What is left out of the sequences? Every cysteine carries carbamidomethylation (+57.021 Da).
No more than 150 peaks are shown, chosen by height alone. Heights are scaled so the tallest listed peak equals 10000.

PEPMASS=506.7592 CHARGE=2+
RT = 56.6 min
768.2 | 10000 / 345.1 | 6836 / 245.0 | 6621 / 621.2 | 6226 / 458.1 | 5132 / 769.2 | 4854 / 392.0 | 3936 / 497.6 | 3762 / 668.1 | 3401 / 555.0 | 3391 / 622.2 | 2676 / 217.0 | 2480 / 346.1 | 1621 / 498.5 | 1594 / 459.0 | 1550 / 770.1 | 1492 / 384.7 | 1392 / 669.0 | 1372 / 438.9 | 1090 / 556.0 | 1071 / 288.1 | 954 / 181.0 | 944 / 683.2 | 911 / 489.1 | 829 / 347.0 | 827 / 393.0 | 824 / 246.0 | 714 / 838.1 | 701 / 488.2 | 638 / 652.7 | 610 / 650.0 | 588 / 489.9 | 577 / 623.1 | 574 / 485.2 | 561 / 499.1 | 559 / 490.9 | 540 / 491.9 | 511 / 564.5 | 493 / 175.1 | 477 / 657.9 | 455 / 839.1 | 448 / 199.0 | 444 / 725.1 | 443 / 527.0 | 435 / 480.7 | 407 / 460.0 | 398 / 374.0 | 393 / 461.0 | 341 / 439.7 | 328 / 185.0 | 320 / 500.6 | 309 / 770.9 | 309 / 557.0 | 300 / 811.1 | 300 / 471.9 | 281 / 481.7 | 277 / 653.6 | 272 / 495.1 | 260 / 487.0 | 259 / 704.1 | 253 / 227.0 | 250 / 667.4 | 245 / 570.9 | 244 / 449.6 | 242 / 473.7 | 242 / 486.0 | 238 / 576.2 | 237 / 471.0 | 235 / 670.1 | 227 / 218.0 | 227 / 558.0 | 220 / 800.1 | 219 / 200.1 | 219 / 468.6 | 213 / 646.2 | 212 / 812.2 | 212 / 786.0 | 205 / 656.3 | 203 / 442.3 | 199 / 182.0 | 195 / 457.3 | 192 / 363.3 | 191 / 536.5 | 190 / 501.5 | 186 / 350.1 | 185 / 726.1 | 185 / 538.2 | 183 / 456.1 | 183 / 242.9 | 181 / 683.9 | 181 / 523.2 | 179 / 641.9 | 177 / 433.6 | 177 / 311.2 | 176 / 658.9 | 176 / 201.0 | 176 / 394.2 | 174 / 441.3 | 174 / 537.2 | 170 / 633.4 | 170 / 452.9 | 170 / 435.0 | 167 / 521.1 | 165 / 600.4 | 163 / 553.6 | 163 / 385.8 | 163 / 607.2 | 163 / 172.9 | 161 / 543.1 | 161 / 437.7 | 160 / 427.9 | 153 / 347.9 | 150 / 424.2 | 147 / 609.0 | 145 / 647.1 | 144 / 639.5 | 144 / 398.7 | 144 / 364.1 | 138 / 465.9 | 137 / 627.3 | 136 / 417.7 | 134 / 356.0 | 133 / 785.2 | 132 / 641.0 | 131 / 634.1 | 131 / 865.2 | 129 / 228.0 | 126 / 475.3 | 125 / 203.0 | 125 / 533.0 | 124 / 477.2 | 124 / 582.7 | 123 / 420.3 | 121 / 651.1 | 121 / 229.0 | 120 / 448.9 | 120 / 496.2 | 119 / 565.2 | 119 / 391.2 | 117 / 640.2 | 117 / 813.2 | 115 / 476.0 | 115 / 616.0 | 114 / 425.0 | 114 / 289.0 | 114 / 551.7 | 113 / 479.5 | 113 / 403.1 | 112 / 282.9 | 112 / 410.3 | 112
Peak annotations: {"175.1": "y1 +R", "288.1": "y2 +L", "345.1": "y3 +G", "458.1": "y4 +I", "621.2": "y5 +Y", "768.2": "y6 +F", "384.7": "y6++", "245.0": "b2 +DE", "392.0": "b3 +F", "555.0": "b4 +Y", "668.1": "b5 +I", "725.1": "b6 +G", "838.1": "b7 +L", "374.0": "b3-H2O", "650.0": "b5-H2O", "217.0": "a2", "497.6": "precursor-H2O++", "393.0": "b3 iso1", "459.0": "y4 iso1", "556.0": "b4 iso1", "622.2": "y5 iso1", "651.1": "b5-H2O iso1", "669.0": "b5 iso1", "726.1": "b6 iso1", "769.2": "y6 iso1", "839.1": "b7 iso1"}
Putative peptide: DEFYIGLR
Chance of being right: 0.99
PTMs: none | Molecular formula: C47H69N11O14 | Precursor mass error: +1.3 ppm | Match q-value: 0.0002 | Precursor neutral mass: 1011.504 Da

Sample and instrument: Protease used: trypsin. The technique used to fragment the peptides was CID. The fragment scans are low resolution (about ±0.5 m/z).